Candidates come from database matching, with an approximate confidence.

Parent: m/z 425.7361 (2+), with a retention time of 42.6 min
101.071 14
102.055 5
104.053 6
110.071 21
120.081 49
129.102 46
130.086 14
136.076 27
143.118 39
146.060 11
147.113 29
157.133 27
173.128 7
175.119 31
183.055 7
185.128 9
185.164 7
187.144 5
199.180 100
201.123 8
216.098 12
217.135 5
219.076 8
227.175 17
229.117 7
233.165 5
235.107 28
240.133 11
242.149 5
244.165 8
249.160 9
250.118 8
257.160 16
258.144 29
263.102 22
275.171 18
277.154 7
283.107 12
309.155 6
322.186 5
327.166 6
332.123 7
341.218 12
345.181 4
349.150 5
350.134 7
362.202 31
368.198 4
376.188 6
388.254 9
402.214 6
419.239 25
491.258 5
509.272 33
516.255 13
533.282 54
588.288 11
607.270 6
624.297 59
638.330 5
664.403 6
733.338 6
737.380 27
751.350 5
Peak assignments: immonium Q at 101.071 | immonium F at 120.081 | y1-18 at 129.102 | y1-17 at 130.086 | y1 at 147.113 | a2 at 199.180 | LD-28 internal at 201.123 | SQ internal at 216.098 | b2 at 227.175 | LD internal at 229.117 | FS internal at 235.107 | y2-18 at 257.160 | y2-17 at 258.144 | DF internal at 263.102 | y2 at 275.171 | DFS-18 internal at 332.123 | DFS internal at 350.134 | y3 at 362.202 | LDF internal at 376.188 | y4-18 at 491.258 | y4 at 509.272 | y5-17 at 607.270 | y5 at 624.297 | y6 at 737.380
Candidates:
1. LLDFSQK: 99%
Theoretical neutral mass: 849.4596 Da; Precursor error: -2.3 ppm; Matched intensity: 56%; Backbone bonds with an ion: 6 of 6; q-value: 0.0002; Protein's organism: Drosophila melanogaster

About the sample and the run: Sample from Drosophila melanogaster. enzyme=trypsin. Acquisition: HCD on Q Exactive.